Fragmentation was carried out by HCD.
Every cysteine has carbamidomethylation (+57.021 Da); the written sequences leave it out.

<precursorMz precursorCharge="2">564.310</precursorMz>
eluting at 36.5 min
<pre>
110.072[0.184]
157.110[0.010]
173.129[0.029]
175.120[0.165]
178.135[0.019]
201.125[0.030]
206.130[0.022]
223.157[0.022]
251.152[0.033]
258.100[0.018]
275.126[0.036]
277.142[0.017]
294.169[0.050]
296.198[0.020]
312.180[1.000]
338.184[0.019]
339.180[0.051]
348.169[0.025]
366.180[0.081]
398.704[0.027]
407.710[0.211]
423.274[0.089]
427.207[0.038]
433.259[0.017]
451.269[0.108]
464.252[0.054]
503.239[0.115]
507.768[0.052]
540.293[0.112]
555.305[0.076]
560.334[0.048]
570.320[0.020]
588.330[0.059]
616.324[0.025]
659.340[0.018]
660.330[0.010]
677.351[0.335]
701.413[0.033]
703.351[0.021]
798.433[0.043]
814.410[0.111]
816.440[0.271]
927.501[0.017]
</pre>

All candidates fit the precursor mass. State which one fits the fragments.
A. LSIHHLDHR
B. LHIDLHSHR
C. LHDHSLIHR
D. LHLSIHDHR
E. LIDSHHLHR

A fits best.

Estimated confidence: 99%
Annotation:
- 175.120: y1
- 312.180: y2
- 427.207: y3
- 540.293: y4
- 677.351: y5
- 339.180: y5^2
- 814.410: y6
- 407.710: y6^2
- 927.501: y7
- 464.252: y7^2
- 507.768: y8^2
- 201.125: b2
- 451.269: b4
- 588.330: b5
- 701.413: b6
- 816.440: b7
- 157.110: y1-18
- 294.169: y2-18
- 659.340: y5-18
- 660.330: y5-17
- 398.704: y6-18^2
- 296.198: b3-18
- 433.259: b4-18
- 570.320: b5-18
- 798.433: b7-18
- 173.129: a2
- 423.274: a4
- 560.334: a5
- 555.305: precursor-18^2
- 223.157: IH-28 internal
- 251.152: IH internal
- 275.126: HH internal
- 338.184: SIH internal
- 366.180: HLD internal
- 503.239: HHLD internal
- 110.072: Imm-H